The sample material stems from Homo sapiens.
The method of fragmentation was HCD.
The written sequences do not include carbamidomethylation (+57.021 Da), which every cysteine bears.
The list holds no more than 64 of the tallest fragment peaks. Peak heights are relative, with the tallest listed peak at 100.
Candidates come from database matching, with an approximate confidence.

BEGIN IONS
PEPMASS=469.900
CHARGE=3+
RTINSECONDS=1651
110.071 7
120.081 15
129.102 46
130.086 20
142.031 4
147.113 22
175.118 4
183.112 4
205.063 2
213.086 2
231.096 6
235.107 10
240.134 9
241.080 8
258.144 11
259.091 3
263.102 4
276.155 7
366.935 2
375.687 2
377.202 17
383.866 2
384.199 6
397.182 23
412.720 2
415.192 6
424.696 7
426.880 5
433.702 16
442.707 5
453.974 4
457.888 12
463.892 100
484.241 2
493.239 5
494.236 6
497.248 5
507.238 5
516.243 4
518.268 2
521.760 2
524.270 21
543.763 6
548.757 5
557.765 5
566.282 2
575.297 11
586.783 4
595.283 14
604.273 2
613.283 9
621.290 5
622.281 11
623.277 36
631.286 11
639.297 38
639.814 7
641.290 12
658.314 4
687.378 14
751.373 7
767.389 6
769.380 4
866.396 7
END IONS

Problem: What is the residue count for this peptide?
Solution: The peptide is 11 residues long.

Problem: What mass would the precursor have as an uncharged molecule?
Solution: The expression (m/z − 1.00728) × 3 evaluates to 1406.678 Da.

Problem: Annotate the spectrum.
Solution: 147.113 -> y1 +K | 276.155 -> y2 +E | 377.202 -> y3 +T | 524.270 -> y4 +F | 639.297 -> y5 +D | 767.389 -> y6 +K | 384.199 -> y6(2+) | 497.248 -> y8(2+) +PE | 575.297 -> y9(2+) +R | 383.866 -> y9(3+) | 639.814 -> y10(2+) +E | 426.880 -> y10(3+) | 259.091 -> b2 +EE | 415.192 -> b3 +R | 641.290 -> b5 +PE | 769.380 -> b6 +K | 442.707 -> b7(2+) +D | 516.243 -> b8(2+) +F | 631.286 -> b10(2+) +TE | 129.102 -> y1-H2O | 130.086 -> y1-NH3 | 258.144 -> y2-H2O | 507.238 -> y4-NH3 | 621.290 -> y5-H2O | 375.687 -> y6-NH3(2+) | 241.080 -> b2-H2O | 397.182 -> b3-H2O | 494.236 -> b4-H2O | 623.277 -> b5-H2O | 751.373 -> b6-H2O | 866.396 -> b7-H2O | 433.702 -> b7-H2O(2+) | 557.765 -> b9-H2O(2+) | 231.096 -> a2 | 463.892 -> p-H2O(3+) | 235.107 -> internal DF-CO | 263.102 -> internal DF | 120.081 -> immonium F

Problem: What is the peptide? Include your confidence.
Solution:
- EERPEKDFTEK | 90%